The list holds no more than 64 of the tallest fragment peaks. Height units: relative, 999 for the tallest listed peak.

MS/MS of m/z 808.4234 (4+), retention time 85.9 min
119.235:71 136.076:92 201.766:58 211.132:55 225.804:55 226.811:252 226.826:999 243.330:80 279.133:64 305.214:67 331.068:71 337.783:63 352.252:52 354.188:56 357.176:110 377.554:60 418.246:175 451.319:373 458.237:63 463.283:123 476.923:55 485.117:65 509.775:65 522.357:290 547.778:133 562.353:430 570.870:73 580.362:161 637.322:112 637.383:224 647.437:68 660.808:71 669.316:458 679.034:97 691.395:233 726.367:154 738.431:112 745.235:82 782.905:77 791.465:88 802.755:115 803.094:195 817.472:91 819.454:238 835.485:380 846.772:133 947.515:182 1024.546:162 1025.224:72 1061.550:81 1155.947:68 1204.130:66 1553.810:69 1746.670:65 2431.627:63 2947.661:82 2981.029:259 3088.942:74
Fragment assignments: 136.08 -> immonium Y, 305.21 -> whole tag, 357.18 -> internal-VEQ, 418.25 -> y5(2+), 451.32 -> y1, 463.28 -> b2, 522.36 -> y2, 562.35 -> b3, 637.38 -> y3, 691.40 -> b4, 738.43 -> y4, 817.47 -> y5-H2O, 819.45 -> b5, 835.49 -> y5, 947.52 -> b6, 1061.55 -> y7-NH3
Proposed sequence: (tmtpro)-SAVEQQM(ox)NELLAEYLLENPTDAK(tmtpro)
Estimated probability: 0.90
Alternatives: nothing close
PTMs: a TMTpro tag on the N-terminus, oxidation on M7 and a TMTpro tag on K23 | Chemical formula: C128[13C]14H230N30[15N]4O48S | Calculated mass: 3229.6674 Da | Error: -0.9 ppm | Cleavages seen: 10 of 22 | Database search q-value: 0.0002

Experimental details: Protease used: trypsin. Spectra from Orbitrap Fusion Lumos.